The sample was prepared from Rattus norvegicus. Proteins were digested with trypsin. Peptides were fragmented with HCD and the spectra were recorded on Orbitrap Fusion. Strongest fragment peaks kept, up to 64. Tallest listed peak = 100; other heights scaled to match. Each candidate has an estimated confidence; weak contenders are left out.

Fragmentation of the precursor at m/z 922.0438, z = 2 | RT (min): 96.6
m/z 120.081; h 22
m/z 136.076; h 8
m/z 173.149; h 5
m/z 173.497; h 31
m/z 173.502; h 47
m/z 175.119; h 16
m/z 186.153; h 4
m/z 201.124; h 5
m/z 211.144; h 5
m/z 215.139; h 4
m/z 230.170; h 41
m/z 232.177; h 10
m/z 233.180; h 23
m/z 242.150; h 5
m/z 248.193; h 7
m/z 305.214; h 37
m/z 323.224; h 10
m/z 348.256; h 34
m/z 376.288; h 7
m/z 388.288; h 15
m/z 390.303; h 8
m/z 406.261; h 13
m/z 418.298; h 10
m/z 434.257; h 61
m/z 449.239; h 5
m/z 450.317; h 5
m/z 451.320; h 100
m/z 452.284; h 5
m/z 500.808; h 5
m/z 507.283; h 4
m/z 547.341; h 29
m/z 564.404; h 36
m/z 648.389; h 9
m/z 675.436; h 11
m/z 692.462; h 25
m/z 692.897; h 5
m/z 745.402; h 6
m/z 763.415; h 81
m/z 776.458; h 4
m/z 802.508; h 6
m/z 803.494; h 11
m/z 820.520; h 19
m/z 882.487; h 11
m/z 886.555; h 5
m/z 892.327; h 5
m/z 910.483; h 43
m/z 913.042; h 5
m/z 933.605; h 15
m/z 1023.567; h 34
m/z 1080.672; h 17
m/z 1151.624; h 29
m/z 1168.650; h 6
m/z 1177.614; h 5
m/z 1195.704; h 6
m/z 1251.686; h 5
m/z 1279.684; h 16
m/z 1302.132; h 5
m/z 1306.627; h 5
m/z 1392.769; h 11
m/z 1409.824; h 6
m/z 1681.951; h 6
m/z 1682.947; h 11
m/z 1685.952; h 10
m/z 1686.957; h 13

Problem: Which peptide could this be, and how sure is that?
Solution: (tmtpro)-ELTDFLQQLK(tmtpro)
Confidence: confident, 99%

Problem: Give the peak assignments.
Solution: 451.320: y1 | 763.415: b4 | 434.257: b1 | 910.483: b5 | 305.214: intact tag | 564.404: y2 | 1023.567: b6 | 547.341: b2 | 1151.624: b7 | 692.462: y3 | 120.081: imm(F) | 820.520: y4 | 1080.672: y6 | 1279.684: b8 | 933.605: y5 | 406.261: a1 | 1392.769: b9 | 675.436: y3-17 | 803.494: y4-17 | 882.487: a5 | 648.389: b3 | 1195.704: y7 | 802.508: y4-18 | 1409.824: y9 | 745.402: b4-18 | 242.150: internal LQ | 913.042: p-18^2+ | 1251.686: a8 | 215.139: internal LT

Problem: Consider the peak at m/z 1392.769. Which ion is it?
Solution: m/z 1392.769 is identified as b9, representing the first 9 residues (ELTDFLQQL), charge 1+.

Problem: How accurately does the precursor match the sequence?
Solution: Theoretical m/z = 922.0447, thus error = -0.9 ppm.

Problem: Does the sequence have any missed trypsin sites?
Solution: No missed cleavages.

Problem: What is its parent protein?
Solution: RING-type E3 ubiquitin transferase (Dzip3, D4A1V8), residues 1054 to 1063.